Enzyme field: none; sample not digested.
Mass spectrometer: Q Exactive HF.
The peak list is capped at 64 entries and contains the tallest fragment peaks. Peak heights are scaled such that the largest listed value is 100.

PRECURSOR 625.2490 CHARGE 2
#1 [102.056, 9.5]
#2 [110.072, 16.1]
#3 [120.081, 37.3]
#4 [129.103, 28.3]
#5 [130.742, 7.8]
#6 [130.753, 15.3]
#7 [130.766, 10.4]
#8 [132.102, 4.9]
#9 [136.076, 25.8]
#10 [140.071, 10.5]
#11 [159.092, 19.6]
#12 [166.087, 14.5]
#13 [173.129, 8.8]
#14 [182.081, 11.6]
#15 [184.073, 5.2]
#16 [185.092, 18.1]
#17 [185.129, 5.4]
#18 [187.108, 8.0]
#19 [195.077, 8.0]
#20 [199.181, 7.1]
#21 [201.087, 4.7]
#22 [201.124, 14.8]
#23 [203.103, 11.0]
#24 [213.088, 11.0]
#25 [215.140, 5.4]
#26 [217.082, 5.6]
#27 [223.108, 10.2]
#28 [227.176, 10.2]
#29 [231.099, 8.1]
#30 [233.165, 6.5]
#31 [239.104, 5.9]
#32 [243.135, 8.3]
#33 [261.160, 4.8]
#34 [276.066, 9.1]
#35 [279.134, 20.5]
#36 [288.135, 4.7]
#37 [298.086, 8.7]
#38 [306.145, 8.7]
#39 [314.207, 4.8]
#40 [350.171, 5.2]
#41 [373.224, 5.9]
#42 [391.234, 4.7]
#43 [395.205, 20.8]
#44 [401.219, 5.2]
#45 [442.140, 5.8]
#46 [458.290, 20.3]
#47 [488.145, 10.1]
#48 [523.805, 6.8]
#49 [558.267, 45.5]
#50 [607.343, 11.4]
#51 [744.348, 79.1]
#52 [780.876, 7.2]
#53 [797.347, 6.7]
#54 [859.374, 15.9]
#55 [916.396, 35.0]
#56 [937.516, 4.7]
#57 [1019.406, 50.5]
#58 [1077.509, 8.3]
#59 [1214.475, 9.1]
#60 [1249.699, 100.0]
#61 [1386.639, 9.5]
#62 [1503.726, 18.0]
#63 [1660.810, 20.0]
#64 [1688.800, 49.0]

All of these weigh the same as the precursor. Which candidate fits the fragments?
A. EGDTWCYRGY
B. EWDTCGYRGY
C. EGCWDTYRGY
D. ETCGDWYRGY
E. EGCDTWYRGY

Result: D, ETCGDWYRGY.

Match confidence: confident
Annotation:
  102.056 a1
  136.076 Y immonium
  159.092 W immonium
  182.081 y1
  203.103 a2
  213.088 b2-H2O
  231.099 b2
  239.104 y2
  276.066 int CGD
  395.205 y3
  488.145 b5-H2O
  558.267 y4
  744.348 y5
  859.374 y6
  916.396 y7
  1019.406 y8